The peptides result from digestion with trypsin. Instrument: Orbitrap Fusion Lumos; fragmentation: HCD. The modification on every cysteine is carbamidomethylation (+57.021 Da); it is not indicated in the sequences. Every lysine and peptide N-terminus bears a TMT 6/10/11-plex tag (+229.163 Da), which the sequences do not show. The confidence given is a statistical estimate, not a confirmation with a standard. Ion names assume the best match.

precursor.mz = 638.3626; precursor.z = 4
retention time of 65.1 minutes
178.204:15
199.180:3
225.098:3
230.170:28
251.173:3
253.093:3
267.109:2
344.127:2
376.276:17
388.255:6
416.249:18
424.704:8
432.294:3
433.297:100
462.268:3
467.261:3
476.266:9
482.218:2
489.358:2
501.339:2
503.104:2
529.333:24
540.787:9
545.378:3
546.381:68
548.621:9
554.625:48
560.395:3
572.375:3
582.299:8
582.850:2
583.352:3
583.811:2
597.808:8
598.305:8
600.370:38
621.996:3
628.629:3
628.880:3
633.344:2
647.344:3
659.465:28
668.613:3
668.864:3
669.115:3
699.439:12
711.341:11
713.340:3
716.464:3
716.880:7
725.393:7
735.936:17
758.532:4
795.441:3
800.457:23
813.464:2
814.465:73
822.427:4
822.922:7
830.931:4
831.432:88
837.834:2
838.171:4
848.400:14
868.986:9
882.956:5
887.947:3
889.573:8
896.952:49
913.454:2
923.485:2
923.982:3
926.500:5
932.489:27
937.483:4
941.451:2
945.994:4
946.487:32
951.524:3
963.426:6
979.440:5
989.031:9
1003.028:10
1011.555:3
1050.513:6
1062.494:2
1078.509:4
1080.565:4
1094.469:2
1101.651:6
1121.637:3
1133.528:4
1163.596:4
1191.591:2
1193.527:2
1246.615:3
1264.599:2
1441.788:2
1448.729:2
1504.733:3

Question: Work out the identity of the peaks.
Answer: {"y1": 376.276, "y2": 433.297, "y3": 546.381, "y4": 659.465, "y5": 758.532, "y6": 889.573, "y8": 1101.651, "y11^2": 735.936, "y12^2": 800.457, "y13^2": 868.986, "y14^2": 926.500, "y16^2": 1011.555, "b1": 416.249, "b2": 529.333, "b3": 600.370, "b4": 699.439, "b5": 814.465, "b6": 951.524, "b6^2": 476.266, "b7": 1080.565, "b7^2": 540.787, "b8^2": 597.808, "b9^2": 647.344, "b10^2": 725.393, "b12^2": 831.432, "b12^3": 554.625, "b13^2": 896.952, "b13^3": 598.305, "b14^2": 946.487, "b15^2": 1003.028, "b6-18^2": 467.261, "b10-17^2": 716.880, "b12-18^2": 822.427, "b12-17^2": 822.922, "b13-18^2": 887.947, "b14-18^2": 937.483, "a1": 388.255, "a2": 501.339, "a3": 572.375, "internal-DH-28": 225.098, "internal-DH": 253.093, "internal-HE": 267.109, "internal-PDM": 344.127, "tag ion": 230.170}

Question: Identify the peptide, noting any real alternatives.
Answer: WLAVDHENVRPDMVLLGK
Certainty: firm, 99%

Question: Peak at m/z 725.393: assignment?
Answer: The peak at m/z 725.393 is b10^2: the first 10 residues (WLAVDHENVR), charge 2+.